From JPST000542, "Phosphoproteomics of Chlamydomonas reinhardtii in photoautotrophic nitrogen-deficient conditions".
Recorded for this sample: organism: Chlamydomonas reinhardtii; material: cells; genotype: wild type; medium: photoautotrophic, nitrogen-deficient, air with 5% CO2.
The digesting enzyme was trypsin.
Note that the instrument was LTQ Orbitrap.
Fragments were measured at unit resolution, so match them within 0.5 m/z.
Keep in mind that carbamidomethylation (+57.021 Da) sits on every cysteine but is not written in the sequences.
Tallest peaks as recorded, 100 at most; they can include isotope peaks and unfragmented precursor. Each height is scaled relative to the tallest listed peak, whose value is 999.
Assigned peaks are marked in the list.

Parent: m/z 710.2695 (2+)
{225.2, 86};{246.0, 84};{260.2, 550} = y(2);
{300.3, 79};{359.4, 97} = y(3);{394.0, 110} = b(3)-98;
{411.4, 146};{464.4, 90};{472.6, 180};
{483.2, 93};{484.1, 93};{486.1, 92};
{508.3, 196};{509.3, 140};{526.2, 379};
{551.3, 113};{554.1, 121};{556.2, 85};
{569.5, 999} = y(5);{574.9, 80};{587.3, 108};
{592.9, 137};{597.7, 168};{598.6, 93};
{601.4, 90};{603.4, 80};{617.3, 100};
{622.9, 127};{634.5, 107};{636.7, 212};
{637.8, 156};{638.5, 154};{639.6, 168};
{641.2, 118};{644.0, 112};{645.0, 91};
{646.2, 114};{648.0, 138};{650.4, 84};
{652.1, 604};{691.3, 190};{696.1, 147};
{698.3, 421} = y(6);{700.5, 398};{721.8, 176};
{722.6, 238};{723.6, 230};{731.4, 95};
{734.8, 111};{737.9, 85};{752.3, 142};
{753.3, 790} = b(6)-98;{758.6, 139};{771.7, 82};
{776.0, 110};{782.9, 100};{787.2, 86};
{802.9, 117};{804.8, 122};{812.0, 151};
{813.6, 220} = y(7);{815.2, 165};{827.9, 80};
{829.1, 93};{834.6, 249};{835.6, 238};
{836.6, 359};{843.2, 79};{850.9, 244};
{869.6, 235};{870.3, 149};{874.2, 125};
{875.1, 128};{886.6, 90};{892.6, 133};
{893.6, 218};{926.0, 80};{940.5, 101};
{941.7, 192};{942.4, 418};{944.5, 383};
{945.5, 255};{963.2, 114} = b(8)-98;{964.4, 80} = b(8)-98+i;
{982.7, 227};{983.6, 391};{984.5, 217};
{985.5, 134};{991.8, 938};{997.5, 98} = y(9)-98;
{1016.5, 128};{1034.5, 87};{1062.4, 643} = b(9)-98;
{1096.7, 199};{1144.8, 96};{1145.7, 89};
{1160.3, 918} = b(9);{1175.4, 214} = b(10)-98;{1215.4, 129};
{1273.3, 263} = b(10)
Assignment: [+42.0106]-S[+79.9663]DS[+79.9663]DDEPLVLK - 0.99
Molecular formula: C53H88N12O29P2
Calculated monoisotopic mass: 1418.5255 Da
Mass error: -0.8 ppm
Explained intensity: 28%
Bond coverage: 6 of 10
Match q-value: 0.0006
Order not shown by the fragments: S1-D4, P7-L8